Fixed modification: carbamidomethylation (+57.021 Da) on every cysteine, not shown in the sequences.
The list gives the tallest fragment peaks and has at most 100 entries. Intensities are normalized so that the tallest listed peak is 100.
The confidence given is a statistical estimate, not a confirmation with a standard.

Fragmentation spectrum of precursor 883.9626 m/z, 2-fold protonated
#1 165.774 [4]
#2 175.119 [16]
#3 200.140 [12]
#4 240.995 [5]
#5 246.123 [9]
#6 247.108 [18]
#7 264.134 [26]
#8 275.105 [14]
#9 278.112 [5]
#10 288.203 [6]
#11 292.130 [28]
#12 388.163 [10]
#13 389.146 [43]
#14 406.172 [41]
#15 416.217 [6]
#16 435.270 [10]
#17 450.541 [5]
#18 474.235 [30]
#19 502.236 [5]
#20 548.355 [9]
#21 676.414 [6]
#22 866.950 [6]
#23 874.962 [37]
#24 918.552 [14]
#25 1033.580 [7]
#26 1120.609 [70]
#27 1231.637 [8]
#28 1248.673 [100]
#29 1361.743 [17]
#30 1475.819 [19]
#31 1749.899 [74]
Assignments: 175.119 -> y1; 288.203 -> y2; 435.270 -> y3; 548.355 -> y4; 676.414 -> y5; 918.552 -> y7; 1033.580 -> y8; 1120.609 -> y9; 1248.673 -> y10; 1361.743 -> y11; 292.130 -> b2; 406.172 -> b3; 1231.637 -> y10-NH3; 275.105 -> b2-NH3; 388.163 -> b3-H2O; 389.146 -> b3-NH3; 502.236 -> b4-NH3; 264.134 -> a2; 874.962 -> precursor-H2O^2+; 278.112 -> int(YN)
Peptide: QYNIQSDNKQLFLR
ID confidence: 99%
Also possible: n/a
Modifications: none
Elemental formula: C78H123N23O24
Theoretical neutral mass: 1765.9111 Da
Mass error: -0.3 ppm
Matched intensity: 72%
Cleavages seen: 11 of 13
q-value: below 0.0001
Taxon: Nitrososphaera viennensis
Observed mass: 1765.911 Da

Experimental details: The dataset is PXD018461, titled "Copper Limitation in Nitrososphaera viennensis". Sample species: Nitrososphaera viennensis EN76. The sample: strain: EN76; material: cells; treatment: copper limitation (TETA chelator); time: 13 days; extract: TRIzol protein extract. Digest: trypsin. Acquisition instrument: Q Exactive Plus. Note that fragments of known charge are reported as if singly charged.